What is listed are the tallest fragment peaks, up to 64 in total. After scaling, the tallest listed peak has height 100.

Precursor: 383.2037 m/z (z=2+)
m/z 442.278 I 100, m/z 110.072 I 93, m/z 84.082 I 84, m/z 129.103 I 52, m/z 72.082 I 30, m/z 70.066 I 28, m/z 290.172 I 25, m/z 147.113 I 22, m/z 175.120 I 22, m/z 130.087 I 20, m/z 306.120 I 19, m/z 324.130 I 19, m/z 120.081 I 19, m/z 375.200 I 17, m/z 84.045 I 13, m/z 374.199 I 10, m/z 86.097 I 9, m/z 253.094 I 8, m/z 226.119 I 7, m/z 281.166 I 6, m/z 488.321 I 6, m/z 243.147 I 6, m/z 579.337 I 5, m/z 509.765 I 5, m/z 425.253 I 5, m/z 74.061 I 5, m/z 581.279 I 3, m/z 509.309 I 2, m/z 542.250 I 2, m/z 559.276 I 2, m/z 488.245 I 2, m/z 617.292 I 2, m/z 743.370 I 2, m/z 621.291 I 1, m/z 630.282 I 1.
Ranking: {"ADHPAVR": "favoured"}
Measured neutral mass: 764.393 Da
Peak identities: 175.120 -> y1 +R, 442.278 -> y4 +PAV, 579.337 -> y5 +H, 290.172 -> y5++, 324.130 -> b3 +ADH, 425.253 -> y4-NH3, 306.120 -> b3-H2O, 374.199 -> p-H2O++, 253.094 -> int(DH), 70.066 -> P immonium, 72.082 -> V immonium, 110.072 -> H immonium

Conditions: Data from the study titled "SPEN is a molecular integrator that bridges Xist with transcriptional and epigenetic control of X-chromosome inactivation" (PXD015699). Origin (species): Mus musculus. Digestion protease: trypsin. Mass spectrometer: Q Exactive HF-X. Fragmentation method: HCD.